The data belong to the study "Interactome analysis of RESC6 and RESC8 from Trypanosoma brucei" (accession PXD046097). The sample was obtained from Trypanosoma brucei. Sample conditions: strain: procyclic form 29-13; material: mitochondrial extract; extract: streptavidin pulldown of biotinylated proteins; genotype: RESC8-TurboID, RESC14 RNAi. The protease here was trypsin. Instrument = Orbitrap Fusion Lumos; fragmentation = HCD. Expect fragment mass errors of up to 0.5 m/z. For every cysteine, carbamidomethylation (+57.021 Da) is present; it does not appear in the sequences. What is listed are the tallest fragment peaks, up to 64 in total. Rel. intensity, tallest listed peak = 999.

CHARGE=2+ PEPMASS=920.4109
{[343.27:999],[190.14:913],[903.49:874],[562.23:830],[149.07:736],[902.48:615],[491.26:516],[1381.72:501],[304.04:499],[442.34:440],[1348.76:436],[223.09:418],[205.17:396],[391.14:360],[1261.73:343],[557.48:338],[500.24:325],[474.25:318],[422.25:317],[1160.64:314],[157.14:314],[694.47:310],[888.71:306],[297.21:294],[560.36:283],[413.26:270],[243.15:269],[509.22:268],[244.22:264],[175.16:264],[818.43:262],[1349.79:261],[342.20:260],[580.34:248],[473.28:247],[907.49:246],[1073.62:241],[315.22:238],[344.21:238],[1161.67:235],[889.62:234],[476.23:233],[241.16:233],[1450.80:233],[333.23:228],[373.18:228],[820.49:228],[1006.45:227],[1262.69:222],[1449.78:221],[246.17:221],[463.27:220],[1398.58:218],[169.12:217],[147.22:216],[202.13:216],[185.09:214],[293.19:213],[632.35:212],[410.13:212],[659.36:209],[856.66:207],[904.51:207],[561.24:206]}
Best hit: (ac)-M(ox)NSTSTSSYEHDVPVK
Confidence in the match: firm
Mods: acetylation on the N-terminus and oxidation on M1; Theoretical neutral mass: 1838.7993 Da; Precursor error: +4.3 ppm; Matched intensity: 40%; Cleavages seen: 13 of 15; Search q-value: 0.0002; Taxon: Trypanosoma brucei; Order not fixed by the main ion series: S8-E10
Peaks accounted for: 343.27 y3; 190.14 b1; 562.23 b5-NH3; 304.04 b2; 442.34 y4; 1348.76 y12; 391.14 b3; 1261.73 y11; 557.48 y5; 474.25 b4-H2O; 1160.64 y10; 694.47 y6; 1349.79 y12+i; 1073.62 y9; 1161.67 y10+i; 1450.80 y13+i; 373.18 b3-H2O; 1262.69 y11+i; 1449.78 y13; 246.17 y2; 1398.58 b12; 147.22 y1